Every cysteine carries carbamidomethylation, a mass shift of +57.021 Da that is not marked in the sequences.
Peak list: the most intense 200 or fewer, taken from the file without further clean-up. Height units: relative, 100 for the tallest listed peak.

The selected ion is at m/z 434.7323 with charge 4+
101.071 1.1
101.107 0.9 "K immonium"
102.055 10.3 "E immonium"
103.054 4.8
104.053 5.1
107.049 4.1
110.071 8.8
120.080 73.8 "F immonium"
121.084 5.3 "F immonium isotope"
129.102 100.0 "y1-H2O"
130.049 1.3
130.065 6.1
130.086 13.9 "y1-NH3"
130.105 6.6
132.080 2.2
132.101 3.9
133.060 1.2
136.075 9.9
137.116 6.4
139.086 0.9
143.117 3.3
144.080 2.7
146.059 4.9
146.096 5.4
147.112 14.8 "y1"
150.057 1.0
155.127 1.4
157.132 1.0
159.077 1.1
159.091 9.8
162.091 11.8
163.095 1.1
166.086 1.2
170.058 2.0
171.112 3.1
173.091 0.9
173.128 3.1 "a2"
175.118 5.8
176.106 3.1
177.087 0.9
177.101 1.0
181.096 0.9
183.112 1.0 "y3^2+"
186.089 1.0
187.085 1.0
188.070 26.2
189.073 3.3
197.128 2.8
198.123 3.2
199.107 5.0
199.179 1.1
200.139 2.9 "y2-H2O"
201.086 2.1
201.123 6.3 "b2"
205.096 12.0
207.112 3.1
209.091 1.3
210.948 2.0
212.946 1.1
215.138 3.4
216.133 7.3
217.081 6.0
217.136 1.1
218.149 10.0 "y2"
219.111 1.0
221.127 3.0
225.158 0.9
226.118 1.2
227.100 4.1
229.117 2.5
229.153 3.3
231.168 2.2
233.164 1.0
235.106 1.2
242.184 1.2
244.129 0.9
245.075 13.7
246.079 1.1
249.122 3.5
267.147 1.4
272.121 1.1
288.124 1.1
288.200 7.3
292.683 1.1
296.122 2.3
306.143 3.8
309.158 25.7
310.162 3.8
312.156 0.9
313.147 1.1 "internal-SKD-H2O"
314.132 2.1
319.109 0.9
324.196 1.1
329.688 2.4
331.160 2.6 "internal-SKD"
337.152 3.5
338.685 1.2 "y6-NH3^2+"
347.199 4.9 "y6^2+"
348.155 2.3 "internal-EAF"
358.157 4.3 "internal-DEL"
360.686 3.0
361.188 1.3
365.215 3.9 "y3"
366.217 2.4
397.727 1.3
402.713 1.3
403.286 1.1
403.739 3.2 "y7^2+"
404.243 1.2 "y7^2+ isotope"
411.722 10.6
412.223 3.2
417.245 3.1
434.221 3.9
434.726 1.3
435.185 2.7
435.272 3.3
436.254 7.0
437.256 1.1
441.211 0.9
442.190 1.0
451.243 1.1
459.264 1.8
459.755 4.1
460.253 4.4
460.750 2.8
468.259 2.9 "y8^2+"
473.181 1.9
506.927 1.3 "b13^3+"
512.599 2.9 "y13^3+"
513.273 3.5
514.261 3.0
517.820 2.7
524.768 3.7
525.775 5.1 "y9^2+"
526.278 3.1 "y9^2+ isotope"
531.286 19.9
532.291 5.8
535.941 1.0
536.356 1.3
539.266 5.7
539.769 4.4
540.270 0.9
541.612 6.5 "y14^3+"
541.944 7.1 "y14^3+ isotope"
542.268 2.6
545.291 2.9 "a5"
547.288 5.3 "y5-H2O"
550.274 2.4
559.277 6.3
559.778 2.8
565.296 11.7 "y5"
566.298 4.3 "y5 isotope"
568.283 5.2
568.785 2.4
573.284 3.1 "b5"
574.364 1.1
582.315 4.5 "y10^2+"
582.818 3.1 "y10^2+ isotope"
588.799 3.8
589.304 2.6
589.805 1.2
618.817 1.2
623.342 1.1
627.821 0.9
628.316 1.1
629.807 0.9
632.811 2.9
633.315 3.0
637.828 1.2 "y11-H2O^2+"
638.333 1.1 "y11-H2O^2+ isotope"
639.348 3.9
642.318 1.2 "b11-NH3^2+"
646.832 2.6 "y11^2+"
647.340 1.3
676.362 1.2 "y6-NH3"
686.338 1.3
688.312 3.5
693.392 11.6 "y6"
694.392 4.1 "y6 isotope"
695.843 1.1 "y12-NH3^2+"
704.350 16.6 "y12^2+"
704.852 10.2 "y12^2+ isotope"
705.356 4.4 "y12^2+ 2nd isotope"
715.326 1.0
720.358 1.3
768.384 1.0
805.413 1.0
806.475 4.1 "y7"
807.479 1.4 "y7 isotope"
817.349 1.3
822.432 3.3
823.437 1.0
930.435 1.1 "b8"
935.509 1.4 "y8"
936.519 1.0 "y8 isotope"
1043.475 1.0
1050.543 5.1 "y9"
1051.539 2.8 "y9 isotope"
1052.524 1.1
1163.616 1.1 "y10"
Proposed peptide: ISKDELDELKEAFAK [99%]
Modified residues: none
Formula: C77H126N18O27
Calculated monoisotopic mass: 1734.9040 Da
Matched intensity: 45%
Cleavages seen: 13 of 14
Source protein: Plastin-3 (PLS3, P13797)
Taxon: Homo sapiens
Order not shown by the fragments: E11-A12

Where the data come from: Species: Homo sapiens. Recorded for this sample: material: cell lysate; method: SILAC, Q Exactive; silac pair: MCF-10A vs MCF-7. Dissociation method: HCD.